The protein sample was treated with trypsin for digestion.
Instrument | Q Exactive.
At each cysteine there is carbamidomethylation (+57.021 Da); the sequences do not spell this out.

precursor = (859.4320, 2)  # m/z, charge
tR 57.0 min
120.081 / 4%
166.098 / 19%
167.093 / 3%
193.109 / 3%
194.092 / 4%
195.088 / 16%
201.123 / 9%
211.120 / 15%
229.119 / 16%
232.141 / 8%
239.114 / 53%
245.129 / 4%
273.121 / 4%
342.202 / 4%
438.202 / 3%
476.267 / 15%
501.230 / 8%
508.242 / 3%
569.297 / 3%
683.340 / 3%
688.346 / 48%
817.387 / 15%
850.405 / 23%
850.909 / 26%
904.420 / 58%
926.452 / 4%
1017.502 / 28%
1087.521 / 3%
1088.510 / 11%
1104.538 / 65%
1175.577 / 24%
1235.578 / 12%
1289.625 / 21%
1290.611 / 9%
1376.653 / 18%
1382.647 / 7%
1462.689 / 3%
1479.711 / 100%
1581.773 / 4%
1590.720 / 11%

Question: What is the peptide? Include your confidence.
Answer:
* IDLSNASLSEPDMLGR: 0.90

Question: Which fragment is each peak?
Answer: 201.123 a2, 229.119 b2, 232.141 y2, 273.121 int. SNA, 342.202 b3, 476.267 y4, 683.340 b7-H2O, 688.346 y6, 817.387 y7, 850.909 precursor-NH3++, 904.420 y8, 1017.502 y9, 1087.521 y10-NH3, 1104.538 y10, 1175.577 y11, 1289.625 y12, 1376.653 y13